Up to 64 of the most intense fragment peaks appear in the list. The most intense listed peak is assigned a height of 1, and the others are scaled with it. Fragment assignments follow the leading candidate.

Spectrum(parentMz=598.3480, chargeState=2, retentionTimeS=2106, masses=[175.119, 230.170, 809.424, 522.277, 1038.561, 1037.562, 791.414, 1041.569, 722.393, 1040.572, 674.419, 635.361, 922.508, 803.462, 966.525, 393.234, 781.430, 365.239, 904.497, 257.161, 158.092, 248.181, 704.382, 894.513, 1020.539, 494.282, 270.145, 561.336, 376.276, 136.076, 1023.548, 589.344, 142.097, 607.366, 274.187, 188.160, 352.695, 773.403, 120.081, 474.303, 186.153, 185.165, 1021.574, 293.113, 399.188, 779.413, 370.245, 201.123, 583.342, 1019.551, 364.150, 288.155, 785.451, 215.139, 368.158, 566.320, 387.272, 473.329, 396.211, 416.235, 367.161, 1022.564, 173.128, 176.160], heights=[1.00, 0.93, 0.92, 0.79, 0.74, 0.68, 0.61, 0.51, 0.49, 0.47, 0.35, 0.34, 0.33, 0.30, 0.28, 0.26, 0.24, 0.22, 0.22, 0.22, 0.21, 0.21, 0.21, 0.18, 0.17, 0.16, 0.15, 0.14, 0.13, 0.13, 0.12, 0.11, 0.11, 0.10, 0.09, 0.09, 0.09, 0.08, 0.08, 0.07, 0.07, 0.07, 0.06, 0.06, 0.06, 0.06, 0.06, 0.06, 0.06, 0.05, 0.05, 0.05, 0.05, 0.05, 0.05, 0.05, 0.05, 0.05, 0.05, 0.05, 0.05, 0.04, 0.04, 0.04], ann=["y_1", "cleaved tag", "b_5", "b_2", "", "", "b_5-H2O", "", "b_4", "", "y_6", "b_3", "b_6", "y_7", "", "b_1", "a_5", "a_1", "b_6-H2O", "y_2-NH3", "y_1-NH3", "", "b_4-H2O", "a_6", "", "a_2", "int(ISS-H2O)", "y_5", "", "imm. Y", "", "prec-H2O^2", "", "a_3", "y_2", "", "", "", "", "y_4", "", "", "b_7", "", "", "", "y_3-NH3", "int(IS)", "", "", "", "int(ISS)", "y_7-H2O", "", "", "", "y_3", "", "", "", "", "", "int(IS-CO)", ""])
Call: [TMT6plex]-YEISSLVR
P(correct): 99%
Alternative assignments: none found
Modifications: a TMT 6/10/11-plex tag on the N-terminus
Molecular formula: C51[13C]4H91N12[15N]O16
Precursor mass error: +0.3 ppm
Share of listed intensity explained: 66%
Observed mass: 1194.681 Da

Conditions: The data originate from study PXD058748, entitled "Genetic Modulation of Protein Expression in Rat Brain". The biological material was derived from Rattus norvegicus. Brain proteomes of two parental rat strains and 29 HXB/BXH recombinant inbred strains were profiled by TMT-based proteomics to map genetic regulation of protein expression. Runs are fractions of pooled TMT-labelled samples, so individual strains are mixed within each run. Recorded for this sample: material: whole brain. Digestion of the proteins employed trypsin. Tandem mass spectra were obtained on Orbitrap Fusion by means of HCD fragmentation.